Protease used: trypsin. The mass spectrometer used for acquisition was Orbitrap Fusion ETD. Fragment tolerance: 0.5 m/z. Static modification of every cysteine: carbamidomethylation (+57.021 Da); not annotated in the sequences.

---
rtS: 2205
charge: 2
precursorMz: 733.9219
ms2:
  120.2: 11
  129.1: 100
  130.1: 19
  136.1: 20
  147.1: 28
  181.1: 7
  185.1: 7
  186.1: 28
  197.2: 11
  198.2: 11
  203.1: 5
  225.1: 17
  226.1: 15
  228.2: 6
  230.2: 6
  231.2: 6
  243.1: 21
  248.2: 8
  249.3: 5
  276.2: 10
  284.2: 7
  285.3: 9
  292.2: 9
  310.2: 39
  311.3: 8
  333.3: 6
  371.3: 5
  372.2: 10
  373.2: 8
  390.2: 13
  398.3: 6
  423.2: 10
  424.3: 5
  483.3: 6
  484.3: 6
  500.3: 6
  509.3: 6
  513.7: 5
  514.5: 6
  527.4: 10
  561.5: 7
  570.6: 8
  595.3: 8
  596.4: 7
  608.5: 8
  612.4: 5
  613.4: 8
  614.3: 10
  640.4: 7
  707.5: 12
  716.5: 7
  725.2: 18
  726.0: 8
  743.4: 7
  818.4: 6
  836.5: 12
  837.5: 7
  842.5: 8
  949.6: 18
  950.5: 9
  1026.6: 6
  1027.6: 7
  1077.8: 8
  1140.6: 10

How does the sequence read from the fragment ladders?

With a charge of 2+, the precursor at m/z 733.9219 amounts to 1465.829 Da as a neutral molecule.

y-ion ladder, read starting at the C-terminus, from H2O plus a proton (19.018):
y1 147.1: +128.1 = K/Q
y2 310.2: +163.1 = Y
y3 423.2: +113.0 = L/I
y5 608.5: +185.3 = a gap that could be A + N, or G + K/Q
y6 707.5: +99.0 = V
y7 836.5: +129.0 = E
y8 949.6: +113.1 = L/I
y9 1077.8: +128.2 = K/Q
Subtracting the last y ion from MH+: 389.0 = a gap, left open

Here is the b series, read from the N-terminus and starting from a proton (1.007):
b2 243.1: +242.1 = a gap that could be E + L/I, or K/Q + N
b3 390.2: +147.1 = F

Putting the steps together: (242.1 Da)F(K/Q)LEV(185.3 Da)LY(K/Q). This is not a full sequence. Mass does not tell L from I, so L stands for either.

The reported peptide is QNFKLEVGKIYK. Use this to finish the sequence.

QN accounts for the 242.1 gap (calc. 242.102).
GK accounts for the 185.3 gap (calc. 185.116).
Its calculated mass is 1465.829 Da, and the precursor gives 1465.829.

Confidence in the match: very high, 99%
Fragment annotation:
120.2 imm. F
129.1 y(1)-H2O+
136.1 imm. Y
147.1 y(1)+
225.1 b(2)-H2O+
243.1 b(2)+
292.2 y(2)-H2O+
310.2 y(2)+
372.2 b(3)-H2O+
390.2 b(3)+
423.2 y(3)+
500.3 b(4)-H2O+
608.5 y(5)+
613.4 b(5)-H2O+
614.3 b(5)-NH3+
707.5 y(6)+
725.2 p-H2O++
743.4 b(6)-NH3+
818.4 y(7)-H2O+
836.5 y(7)+
837.5 y(7)+ isotope
842.5 b(7)-NH3+
949.6 y(8)+
950.5 y(8)+ isotope
1026.6 b(9)-H2O+
1027.6 b(9)-NH3+
1077.8 y(9)+
1140.6 b(10)-NH3+